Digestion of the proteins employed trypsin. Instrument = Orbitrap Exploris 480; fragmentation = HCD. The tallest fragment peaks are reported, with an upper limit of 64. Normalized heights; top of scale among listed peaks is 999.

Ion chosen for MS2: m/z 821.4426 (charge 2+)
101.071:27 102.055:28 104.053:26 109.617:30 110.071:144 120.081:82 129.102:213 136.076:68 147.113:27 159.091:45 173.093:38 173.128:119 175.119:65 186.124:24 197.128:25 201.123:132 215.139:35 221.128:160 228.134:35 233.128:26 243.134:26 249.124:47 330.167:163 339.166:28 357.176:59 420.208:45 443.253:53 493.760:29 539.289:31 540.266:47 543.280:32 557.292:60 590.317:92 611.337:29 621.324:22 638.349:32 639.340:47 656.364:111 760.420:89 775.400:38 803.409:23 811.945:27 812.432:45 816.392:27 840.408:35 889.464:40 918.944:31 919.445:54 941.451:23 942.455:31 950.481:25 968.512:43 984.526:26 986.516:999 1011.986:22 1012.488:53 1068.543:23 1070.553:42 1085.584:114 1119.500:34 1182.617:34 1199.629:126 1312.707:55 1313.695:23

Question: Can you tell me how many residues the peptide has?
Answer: Its length is 16 residues.

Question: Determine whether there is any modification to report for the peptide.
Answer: Negative.

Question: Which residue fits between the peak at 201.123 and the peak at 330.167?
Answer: The difference is 129.044, which corresponds to glutamate (E), residue mass 129.043.

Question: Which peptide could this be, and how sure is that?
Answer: {"SLELNVPEGIGLSGEK": "99%"}

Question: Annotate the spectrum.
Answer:
- y1+, 147.11
- y4+, 420.21
- y6+, 590.32
- y8+, 760.42
- y9+, 889.46
- y10+, 986.52
- y10++, 493.76
- y11+, 1085.58
- y12+, 1199.63
- y13+, 1312.71
- b2+, 201.12
- b3+, 330.17
- b4+, 443.25
- b5+, 557.29
- b6+, 656.36
- y1-H2O+, 129.10
- y10-H2O+, 968.51
- b5-NH3+, 540.27
- b6-H2O+, 638.35
- b6-NH3+, 639.34
- a2+, 173.13
- prec-H2O++, 812.43
- int VP, 197.13
- int LE-CO, 215.14
- int LN, 228.13
- int LE, 243.13
- int ELN-H2O, 339.17
- int ELN, 357.18
- Imm-E, 102.06